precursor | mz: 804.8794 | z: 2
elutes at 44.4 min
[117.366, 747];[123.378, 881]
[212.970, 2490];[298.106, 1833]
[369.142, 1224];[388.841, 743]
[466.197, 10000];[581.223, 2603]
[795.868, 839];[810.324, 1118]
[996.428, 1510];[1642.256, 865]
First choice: GQGSVALSVTQDPAC(+47.98)K
Confidence: tentative
Runners-up: -
Precursor neutral mass: 1607.744 Da
Annotated peaks: y2 = 298.106; y3 = 369.142; y4 = 466.197; y5 = 581.223; p-H2O++ = 795.868; y7 = 810.324; y9 = 996.428

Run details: The sample was sourced from Bos taurus. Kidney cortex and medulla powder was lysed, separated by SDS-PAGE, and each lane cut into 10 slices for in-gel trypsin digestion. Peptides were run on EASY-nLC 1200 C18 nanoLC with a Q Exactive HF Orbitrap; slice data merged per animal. The sample: strain: German Holstein; material: kidney cortex and medulla; medium: total mixed ration, 15% crude protein. The protease here was trypsin. For these measurements the instrument was Q Exactive HF.